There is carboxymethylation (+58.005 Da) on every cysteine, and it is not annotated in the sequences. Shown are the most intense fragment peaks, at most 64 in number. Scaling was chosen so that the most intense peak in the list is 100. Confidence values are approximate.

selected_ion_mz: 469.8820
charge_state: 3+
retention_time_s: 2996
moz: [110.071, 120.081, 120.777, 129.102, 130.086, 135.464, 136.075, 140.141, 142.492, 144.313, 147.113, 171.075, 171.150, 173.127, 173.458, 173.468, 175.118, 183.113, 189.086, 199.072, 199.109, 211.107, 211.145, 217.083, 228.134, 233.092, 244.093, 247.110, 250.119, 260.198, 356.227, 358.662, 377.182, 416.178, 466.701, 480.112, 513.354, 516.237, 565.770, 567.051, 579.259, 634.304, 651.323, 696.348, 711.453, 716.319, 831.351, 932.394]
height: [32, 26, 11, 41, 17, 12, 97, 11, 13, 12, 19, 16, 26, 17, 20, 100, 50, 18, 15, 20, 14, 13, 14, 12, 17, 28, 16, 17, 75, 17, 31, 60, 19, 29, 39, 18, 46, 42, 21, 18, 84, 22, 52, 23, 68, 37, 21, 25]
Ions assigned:
- 175.118: y1
- 579.259: y5
- 716.319: y6
- 358.662: y6++
- 831.351: y7
- 416.178: y7++
- 932.394: y8
- 466.701: y8++
- 516.237: y9++
- 565.770: y10++
- 377.182: b3
- 250.119: a2
- 189.086: int. TD-CO
- 199.072: int. TD-H2O
- 217.083: int. TD
- 110.071: immonium H
- 136.075: immonium Y
Ranking:
1. NYVVTDHGSCVR: confident
Mods: only the fixed ones | Elemental formula: C58H90N18O21S | Matched intensity: 47% | Backbone bonds with an ion: 7 of 11 | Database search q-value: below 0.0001 | Protein's organism: Homo sapiens | Stretches of unproven order: N1-Y2, G8-V11

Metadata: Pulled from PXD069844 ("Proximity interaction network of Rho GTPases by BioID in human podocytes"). The sample was obtained from Homo sapiens. Sample conditions: material: immortalized podocytes, streptavidin pulldown. Proteolysis was carried out with trypsin. These spectra were measured on Orbitrap Fusion.